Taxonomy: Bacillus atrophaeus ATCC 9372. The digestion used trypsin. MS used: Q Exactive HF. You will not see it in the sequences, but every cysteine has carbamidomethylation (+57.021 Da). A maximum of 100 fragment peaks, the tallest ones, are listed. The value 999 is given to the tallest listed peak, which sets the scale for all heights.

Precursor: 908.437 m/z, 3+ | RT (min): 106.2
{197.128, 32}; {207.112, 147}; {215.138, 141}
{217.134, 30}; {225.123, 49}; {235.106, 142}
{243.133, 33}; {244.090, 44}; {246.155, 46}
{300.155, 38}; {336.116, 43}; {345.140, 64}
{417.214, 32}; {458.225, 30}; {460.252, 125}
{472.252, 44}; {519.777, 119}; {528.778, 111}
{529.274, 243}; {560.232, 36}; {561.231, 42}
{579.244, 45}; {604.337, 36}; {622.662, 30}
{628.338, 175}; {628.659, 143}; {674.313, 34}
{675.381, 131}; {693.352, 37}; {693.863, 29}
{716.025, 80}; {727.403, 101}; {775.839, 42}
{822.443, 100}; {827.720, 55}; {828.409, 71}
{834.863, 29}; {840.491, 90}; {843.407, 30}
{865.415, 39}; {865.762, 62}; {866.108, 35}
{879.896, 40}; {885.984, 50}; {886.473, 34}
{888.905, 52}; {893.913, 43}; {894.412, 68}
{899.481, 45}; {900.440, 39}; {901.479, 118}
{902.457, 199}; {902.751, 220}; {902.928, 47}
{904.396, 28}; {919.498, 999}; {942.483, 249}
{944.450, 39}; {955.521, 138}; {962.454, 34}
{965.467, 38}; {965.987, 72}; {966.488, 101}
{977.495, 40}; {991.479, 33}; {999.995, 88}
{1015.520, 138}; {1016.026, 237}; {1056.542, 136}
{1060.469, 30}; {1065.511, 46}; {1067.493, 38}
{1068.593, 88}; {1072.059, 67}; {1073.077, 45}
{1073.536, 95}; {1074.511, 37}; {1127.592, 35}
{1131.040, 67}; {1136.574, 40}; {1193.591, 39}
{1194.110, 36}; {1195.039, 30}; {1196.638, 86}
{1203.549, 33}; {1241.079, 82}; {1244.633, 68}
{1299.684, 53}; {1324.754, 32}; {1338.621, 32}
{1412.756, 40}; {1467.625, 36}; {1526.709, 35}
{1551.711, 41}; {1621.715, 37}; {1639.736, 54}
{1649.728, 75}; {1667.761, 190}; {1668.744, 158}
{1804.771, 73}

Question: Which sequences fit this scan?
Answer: {"ELGYDFN[+0.9840]GGRLDETVHPFATTINR": "secure"}

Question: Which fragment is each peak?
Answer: y5 604.34, y6 675.38, y7 822.44, y8 919.50, y8^2 460.25, y9 1056.54, y9^2 528.78, y12^2 693.35, y17^2 942.48, y18^2 1000.00, y19^2 1073.54, y20^2 1131.04, y22^2 1241.08, y23^3 865.42, b2 243.13, b3 300.16, b12 1338.62, b13 1467.63, b15 1667.76, b16 1804.77, b16^2 902.93, b19^2 1060.47, y8-H2O 901.48, y8-NH3 902.46, y9-H2O^2 519.78, y18-NH3^2 991.48, y21-H2O^2 1203.55, b2-H2O 225.12, b5-H2O 560.23, b14-H2O^2 775.84, b15-H2O 1649.73, b16-H2O^2 893.91, b16-NH3^2 894.41, a2 215.14, precursor-NH3^3 902.75, int(GYD) 336.12, int(PFAT) 417.21